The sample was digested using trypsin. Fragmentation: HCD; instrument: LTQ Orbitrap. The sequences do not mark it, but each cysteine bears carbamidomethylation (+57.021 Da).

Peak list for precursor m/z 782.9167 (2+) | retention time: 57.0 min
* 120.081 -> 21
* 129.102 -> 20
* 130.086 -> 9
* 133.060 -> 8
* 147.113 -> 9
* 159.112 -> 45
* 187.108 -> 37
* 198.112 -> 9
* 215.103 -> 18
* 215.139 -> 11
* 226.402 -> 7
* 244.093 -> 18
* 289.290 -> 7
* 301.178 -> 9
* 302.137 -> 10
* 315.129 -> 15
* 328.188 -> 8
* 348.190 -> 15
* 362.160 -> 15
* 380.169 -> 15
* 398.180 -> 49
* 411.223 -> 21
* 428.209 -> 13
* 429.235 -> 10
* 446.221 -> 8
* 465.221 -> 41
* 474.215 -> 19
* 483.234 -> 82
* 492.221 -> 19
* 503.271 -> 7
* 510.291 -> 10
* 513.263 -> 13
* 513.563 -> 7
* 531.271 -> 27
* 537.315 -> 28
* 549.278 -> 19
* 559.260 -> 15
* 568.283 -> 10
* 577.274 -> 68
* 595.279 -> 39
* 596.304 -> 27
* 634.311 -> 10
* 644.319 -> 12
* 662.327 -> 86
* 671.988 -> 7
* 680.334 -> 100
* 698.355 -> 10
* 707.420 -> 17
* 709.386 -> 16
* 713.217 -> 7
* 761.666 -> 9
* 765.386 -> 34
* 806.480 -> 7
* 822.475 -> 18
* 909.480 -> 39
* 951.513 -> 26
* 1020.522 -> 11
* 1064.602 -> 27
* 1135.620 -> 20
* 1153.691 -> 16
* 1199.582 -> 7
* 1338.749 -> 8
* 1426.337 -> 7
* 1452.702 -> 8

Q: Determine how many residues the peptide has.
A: Residues: 14.

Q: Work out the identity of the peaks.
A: a2+ 159.112; b2+ 187.108; y9+ 1064.602; y5+ 596.304; y8+ 951.513; imm F 120.081; y1-H2O+ 129.102; y10+ 1135.620; y7+ 822.475; y6+ 709.386; y3+ 348.190; int. DQA 315.129; b3+ 302.137; y1+ 147.113; y1-NH3+ 130.086

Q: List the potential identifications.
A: {"SVDQALEILTFSNK": "almost certain, 98%"}